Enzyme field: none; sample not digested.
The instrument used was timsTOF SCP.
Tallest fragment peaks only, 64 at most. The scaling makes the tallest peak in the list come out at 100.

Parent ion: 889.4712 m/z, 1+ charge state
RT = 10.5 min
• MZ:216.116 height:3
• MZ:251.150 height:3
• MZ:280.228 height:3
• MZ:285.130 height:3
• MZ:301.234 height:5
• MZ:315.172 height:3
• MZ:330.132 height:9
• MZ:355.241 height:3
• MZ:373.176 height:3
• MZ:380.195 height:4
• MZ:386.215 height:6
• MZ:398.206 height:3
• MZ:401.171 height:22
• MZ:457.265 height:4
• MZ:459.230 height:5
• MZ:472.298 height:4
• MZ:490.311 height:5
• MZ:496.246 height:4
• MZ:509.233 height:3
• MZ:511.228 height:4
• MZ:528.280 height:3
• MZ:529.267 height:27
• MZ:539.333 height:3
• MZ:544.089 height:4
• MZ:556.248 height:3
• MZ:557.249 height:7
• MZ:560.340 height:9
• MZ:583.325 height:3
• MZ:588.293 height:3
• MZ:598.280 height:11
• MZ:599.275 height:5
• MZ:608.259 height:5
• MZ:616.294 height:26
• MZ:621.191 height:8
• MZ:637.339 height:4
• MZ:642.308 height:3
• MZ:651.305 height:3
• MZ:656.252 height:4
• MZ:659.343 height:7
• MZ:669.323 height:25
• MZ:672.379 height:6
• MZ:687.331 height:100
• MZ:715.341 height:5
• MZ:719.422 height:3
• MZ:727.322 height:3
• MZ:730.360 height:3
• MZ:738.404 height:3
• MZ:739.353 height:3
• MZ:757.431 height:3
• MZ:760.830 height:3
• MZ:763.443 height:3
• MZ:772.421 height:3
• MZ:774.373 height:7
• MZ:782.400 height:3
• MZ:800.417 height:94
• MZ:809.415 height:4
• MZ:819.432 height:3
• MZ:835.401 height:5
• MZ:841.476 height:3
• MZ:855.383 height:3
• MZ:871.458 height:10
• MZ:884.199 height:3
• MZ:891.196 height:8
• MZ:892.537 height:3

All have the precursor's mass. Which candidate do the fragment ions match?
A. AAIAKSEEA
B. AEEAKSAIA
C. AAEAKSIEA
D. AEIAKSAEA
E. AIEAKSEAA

B

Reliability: 0.99
Ions assigned: b7 at 687.33, b8 at 800.42, b5 at 529.27, b6 at 616.29, b7-18 at 669.32, b4 at 401.17, b6-18 at 598.28, precursor-18 at 871.46, y6 at 560.34, b3 at 330.13, a7 at 659.34, b6-17 at 599.28, a4 at 373.18, b8-18 at 782.40, a8 at 772.42, a6 at 588.29